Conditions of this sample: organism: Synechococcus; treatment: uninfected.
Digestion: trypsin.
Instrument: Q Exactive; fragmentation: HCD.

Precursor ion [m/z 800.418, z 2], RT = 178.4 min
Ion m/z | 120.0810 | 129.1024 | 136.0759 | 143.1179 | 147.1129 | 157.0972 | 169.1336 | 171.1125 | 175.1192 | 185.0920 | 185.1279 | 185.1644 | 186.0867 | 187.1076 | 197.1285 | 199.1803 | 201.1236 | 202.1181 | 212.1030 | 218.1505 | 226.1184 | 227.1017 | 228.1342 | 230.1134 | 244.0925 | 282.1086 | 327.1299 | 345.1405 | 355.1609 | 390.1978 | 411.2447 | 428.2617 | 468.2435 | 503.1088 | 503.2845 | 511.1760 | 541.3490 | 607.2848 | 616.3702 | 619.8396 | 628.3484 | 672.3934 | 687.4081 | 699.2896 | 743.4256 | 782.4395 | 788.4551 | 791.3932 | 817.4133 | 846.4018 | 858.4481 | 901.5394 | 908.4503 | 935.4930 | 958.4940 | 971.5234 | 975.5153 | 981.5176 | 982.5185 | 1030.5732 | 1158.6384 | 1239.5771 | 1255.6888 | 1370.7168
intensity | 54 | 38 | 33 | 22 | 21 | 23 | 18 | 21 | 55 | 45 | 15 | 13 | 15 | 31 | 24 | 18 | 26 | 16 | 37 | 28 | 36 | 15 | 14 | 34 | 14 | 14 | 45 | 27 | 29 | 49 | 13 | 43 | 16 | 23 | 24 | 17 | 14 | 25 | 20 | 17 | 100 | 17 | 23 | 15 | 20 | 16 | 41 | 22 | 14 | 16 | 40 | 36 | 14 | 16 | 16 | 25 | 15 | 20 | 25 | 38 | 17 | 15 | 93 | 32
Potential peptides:
1) (cam)-ATDPQELTALIGDAK (fair)
Precursor neutral mass: 1598.821 Da
Ion assignments: y1-H2O at 129.1024, internal IG-CO at 143.1179, y1 at 147.1129, internal IG at 171.1125, internal AL at 185.1279, y2-NH3 at 201.1236, a2 at 202.1181, b2-H2O at 212.1030, y2 at 218.1505, internal PQ at 226.1184, b2 at 230.1134, internal GDA at 244.0925, b3-H2O at 327.1299, b3 at 345.1405, internal PQE at 355.1609, y4 at 390.1978, internal PQEL at 468.2435, y5 at 503.2845, y6 at 616.3702, y12-NH3++ at 619.8396, y12++ at 628.3484, y7 at 687.4081, b6 at 699.2896, y8 at 788.4551, y9 at 901.5394, y10 at 1030.5732, y11 at 1158.6384, y12 at 1255.6888, y13 at 1370.7168